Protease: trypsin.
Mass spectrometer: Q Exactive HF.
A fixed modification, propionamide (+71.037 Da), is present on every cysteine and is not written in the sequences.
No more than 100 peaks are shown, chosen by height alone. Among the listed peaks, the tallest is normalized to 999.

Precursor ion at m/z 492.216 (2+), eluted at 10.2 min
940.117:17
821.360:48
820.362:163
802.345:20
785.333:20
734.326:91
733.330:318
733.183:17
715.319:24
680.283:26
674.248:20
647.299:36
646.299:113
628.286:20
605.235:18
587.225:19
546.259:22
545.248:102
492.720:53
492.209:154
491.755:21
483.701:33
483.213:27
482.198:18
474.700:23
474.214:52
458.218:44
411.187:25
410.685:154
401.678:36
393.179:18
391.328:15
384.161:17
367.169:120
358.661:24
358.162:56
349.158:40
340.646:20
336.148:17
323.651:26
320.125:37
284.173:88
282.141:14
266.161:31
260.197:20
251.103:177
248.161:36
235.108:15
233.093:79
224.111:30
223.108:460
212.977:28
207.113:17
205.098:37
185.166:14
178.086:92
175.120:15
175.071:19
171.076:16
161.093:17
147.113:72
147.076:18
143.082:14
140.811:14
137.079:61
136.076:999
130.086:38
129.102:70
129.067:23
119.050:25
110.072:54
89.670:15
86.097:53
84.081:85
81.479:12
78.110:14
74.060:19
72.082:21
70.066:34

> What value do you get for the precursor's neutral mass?
Evaluating 2 × (m/z − 1.00728) gives 982.417 Da.

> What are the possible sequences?
YSSTSCHK, firm, 99%

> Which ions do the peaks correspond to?
74.060 (Imm-T), 84.081 (Imm-K-NH3), 110.072 (Imm-H), 129.102 (y1-H2O), 130.086 (y1-NH3), 136.076 (Imm-Y), 137.079 (Imm-Y isotope), 147.076 (internal SS-CO), 147.113 (y1), 175.071 (internal SS), 223.108 (a2), 224.111 (a2 isotope), 233.093 (b2-H2O), 251.103 (b2), 266.161 (y2-H2O), 284.173 (y2), 320.125 (b3-H2O), 323.651 (y5++), 358.162 (y6-H2O++), 358.661 (y6-H2O++ isotope), 367.169 (y6++), 401.678 (y7-H2O++), 410.685 (y7++), 411.187 (y7++ isotope), 458.218 (y3), 483.213 (precursor-H2O++), 483.701 (precursor-NH3++), 545.248 (y4), 628.286 (y5-H2O), 646.299 (y5), 647.299 (y5 isotope), 715.319 (y6-H2O), 733.330 (y6), 734.326 (y6 isotope), 802.345 (y7-H2O), 820.362 (y7), 821.360 (y7 isotope)

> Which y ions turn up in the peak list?
y1, y2, y3, y4, y5, y6 and y7.